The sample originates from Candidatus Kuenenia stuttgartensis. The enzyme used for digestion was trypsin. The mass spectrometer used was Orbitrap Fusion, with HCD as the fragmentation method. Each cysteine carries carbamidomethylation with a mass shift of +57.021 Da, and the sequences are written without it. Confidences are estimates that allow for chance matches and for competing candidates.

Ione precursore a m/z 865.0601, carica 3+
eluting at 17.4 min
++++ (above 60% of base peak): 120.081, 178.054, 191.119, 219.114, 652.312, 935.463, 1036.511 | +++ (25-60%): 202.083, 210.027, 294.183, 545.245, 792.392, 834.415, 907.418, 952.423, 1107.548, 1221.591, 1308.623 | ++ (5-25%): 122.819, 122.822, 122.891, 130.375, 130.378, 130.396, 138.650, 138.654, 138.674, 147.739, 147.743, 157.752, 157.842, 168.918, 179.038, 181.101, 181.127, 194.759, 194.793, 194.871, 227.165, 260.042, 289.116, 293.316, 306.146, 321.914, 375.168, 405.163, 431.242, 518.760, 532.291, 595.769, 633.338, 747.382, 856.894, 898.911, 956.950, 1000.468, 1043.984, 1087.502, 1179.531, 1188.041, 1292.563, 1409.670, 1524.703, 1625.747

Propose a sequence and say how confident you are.
FASNSSSVTSTDTSNATTSNTTHFK
Probability correct: 99%
Competing matches: none found

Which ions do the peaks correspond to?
[(294.183, "y2"), (431.242, "y3"), (532.291, "y4"), (633.338, "y5"), (747.382, "y6"), (834.415, "y7"), (935.463, "y8"), (1036.511, "y9"), (518.760, "y9²⁺"), (1107.548, "y10"), (1221.591, "y11"), (1308.623, "y12"), (1409.670, "y13"), (1524.703, "y14"), (1625.747, "y15"), (856.894, "y16²⁺"), (907.418, "y17²⁺"), (956.950, "y18²⁺"), (1000.468, "y19²⁺"), (1043.984, "y20²⁺"), (1087.502, "y21²⁺"), (1188.041, "y23²⁺"), (219.114, "b2"), (306.146, "b3"), (898.911, "y17-NH3²⁺"), (1179.531, "y23-NH3²⁺"), (191.119, "a2"), (202.083, "internal SN"), (289.116, "internal SNS"), (405.163, "internal TSTD"), (120.081, "imm(F)")]

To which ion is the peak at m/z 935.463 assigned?
Ion y8 is the peak at m/z 935.463: the last 8 residues (TSNTTHFK), charge 1+.

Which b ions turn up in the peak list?
b2 and b3.

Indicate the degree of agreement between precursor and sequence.
Against the calculated m/z of 865.0598, the error is +0.3 ppm.

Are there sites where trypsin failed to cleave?
None.